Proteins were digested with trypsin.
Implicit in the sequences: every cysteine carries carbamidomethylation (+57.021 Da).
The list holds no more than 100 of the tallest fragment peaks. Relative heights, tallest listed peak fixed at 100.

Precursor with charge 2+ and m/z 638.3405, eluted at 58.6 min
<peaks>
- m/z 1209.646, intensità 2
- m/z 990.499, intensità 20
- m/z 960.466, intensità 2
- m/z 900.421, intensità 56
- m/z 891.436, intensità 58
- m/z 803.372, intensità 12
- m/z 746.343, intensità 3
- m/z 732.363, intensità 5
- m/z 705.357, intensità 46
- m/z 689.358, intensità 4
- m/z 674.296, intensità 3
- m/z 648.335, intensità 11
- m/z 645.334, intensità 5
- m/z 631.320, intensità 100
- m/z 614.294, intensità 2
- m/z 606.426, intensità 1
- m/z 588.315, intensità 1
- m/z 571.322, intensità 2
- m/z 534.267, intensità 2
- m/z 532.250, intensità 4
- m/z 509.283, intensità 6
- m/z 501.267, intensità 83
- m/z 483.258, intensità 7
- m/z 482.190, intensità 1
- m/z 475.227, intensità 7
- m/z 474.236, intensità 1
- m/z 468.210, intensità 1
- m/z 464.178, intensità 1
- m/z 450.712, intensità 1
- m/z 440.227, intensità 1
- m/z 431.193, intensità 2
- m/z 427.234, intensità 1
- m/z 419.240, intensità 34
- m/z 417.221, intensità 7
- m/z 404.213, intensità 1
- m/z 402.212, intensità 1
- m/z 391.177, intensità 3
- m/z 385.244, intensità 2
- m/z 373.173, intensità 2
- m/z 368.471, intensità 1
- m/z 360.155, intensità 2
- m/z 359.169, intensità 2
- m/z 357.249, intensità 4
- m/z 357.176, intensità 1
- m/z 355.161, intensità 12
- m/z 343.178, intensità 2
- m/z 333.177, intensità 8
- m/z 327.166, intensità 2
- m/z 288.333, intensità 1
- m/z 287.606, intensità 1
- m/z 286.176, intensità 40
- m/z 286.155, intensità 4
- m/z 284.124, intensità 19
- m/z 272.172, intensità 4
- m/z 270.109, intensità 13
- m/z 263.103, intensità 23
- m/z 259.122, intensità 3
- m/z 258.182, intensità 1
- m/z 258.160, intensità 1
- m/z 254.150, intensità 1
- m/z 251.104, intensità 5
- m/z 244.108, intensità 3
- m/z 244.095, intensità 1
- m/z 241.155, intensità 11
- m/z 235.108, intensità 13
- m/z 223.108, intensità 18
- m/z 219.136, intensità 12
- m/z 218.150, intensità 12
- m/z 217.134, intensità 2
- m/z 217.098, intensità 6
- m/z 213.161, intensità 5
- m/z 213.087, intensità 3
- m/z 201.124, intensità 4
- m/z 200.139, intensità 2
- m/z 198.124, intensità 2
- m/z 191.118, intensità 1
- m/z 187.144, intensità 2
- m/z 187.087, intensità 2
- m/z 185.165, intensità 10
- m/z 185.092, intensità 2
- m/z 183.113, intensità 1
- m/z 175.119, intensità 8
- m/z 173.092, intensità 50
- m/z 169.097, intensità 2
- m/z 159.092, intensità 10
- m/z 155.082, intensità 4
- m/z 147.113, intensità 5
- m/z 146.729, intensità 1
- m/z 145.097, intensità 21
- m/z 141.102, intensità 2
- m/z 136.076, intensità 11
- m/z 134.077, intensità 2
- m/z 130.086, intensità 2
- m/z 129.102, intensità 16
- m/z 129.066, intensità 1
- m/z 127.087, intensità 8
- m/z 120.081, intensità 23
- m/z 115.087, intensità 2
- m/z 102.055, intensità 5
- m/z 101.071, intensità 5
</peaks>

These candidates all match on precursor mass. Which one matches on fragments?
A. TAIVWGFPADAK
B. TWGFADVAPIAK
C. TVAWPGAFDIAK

Select A (TAIVWGFPADAK). Totals of matched b and y ions: 13 for A, 2 for B and 3 for C.

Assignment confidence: 99%
Annotation:
501.267 → y5+
891.436 → y8+
173.092 → b2+
705.357 → y7+
286.176 → b3+
120.081 → imm F
145.097 → a2+
990.499 → y9+
284.124 → internal PAD
129.102 → y1-H2O+
218.150 → y2+
355.161 → internal PADA
648.335 → y6+
185.165 → internal IV-CO
159.092 → imm W
333.177 → y3+
483.258 → y5-H2O+
147.113 → y1+
213.161 → internal IV
286.155 → internal VW
155.082 → b2-H2O+
357.249 → a4+
201.124 → y2-NH3+
244.108 → internal WG
391.177 → internal WGF
169.097 → internal PA
343.178 → internal VWG
141.102 → internal PA-CO
385.244 → b4+
431.193 → internal FPAD
200.139 → y2-H2O+
130.086 → y1-NH3+
571.322 → b5+
258.160 → internal VW-CO
258.182 → a3+
404.213 → y4+
Apparently also in the isolation window: FDIPGDPDFPR (2+, m/z 638.30): y1+ 175.119, b2+ 263.103, y2+ 272.172, y3+ 419.240, y4+ 534.267, y5+ 631.320, y6+ 746.343, y7+ 803.372, y8+ 900.421